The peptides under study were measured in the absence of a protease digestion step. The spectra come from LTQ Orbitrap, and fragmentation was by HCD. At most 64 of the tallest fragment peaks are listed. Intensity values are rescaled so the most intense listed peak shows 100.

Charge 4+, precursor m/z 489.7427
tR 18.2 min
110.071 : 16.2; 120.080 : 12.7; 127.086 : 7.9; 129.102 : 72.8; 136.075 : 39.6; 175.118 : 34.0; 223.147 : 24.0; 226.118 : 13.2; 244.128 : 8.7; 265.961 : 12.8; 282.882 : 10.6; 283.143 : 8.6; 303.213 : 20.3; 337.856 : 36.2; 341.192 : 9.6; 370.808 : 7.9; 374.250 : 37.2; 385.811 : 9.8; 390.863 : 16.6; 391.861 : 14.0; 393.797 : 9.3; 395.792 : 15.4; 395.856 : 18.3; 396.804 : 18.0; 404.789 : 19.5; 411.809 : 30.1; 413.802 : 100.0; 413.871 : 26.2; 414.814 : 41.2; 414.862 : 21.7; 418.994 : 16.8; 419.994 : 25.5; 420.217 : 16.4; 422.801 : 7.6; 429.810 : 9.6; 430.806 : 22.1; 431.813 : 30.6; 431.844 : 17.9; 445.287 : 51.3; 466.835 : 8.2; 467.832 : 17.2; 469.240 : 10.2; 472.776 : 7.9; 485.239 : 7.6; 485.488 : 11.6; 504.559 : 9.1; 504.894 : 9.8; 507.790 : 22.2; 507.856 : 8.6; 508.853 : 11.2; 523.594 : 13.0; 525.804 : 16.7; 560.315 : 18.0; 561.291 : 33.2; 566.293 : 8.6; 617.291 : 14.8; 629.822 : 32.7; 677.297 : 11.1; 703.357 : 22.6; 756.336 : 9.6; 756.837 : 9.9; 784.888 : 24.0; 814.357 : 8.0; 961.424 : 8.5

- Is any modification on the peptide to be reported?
  Nope.

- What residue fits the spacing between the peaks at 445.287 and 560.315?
  Gap 115.028: aspartate (D), residue mass 115.027.

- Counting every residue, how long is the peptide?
  A total of 17 residues.

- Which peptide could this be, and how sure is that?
  #1 GSDKYFHARGNYDAAKR (99%)

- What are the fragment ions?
  110.071 (H immonium), 120.080 (F immonium), 136.075 (Y immonium), 175.118 (y1), 223.147 (y4++), 303.213 (y2), 374.250 (y3), 420.217 (y11+++), 445.287 (y4), 469.240 (y12+++), 485.239 (p-H2O++++), 485.488 (p-NH3++++), 504.559 (b13+++), 504.894 (b13+++ isotope), 523.594 (y13+++), 560.315 (y5), 561.291 (y10++), 566.293 (y14+++), 617.291 (b11++), 629.822 (y11++), 703.357 (y12++), 756.336 (b13++), 756.837 (b13++ isotope), 784.888 (y13++)

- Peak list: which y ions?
  y1, y2, y3, y4, y5, y10, y11, y12, y13 and y14.

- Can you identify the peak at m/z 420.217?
  For m/z 420.217, the assignment is y11+++: the last 11 residues (HARGNYDAAKR), charge 3+.

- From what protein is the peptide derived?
  Serum amyloid A-1 protein (SAA1, P0DJI8), residues 49 to 65; it is shared, with other genes numbering 1.

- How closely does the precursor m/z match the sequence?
  The m/z should be 489.7422 in theory, so the error is +1.0 ppm.